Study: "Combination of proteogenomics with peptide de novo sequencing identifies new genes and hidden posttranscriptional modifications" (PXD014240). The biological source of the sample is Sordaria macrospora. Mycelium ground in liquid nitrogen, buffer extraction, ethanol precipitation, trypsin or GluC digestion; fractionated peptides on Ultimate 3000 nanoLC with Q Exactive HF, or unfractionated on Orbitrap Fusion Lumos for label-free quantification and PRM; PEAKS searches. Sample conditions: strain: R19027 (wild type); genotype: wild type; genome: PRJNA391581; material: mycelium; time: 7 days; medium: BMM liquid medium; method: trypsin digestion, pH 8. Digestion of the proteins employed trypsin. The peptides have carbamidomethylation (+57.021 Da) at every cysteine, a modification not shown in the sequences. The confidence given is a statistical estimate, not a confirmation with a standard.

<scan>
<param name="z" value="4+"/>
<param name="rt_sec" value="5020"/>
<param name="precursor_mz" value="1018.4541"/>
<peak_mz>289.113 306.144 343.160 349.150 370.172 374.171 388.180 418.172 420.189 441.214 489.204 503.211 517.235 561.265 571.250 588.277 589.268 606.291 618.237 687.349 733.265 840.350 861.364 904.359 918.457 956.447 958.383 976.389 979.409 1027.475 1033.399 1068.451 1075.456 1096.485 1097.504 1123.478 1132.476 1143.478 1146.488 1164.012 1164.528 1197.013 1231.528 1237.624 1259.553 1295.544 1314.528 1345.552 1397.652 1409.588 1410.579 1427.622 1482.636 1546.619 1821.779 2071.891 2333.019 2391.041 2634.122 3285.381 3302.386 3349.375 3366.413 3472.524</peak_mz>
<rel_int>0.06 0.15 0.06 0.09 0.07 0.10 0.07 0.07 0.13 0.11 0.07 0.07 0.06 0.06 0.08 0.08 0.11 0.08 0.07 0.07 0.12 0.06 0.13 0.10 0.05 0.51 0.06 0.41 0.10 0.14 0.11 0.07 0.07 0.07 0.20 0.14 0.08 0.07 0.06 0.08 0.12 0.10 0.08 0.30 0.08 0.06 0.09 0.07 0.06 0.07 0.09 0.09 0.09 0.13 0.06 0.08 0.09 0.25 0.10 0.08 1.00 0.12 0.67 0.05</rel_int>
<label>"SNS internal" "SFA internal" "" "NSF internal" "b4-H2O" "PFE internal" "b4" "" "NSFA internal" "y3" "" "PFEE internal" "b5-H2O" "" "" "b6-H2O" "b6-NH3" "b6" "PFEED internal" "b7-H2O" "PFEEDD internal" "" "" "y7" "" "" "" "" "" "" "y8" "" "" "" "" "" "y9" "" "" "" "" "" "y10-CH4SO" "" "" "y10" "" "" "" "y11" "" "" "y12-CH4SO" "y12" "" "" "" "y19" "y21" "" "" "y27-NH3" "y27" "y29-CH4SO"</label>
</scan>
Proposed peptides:
* VSNSFAVPFEEDDKDPSVWFLDHNYVESM[Oxidation]NDM[Oxidation]FK - very likely
Chemical formula: C182H256N42O61S2; Calculated monoisotopic mass: 4069.7663 Da; Matched intensity: 41%; Cleavages seen: 12 of 33; Protein match: MPN domain-containing protein (SMACR_02307, A0A8S9A0N4); Stretches of unproven order: V1-S4, F5-A6, P8-D13, K14-D15, P16-D22, S28-D31, M32-K34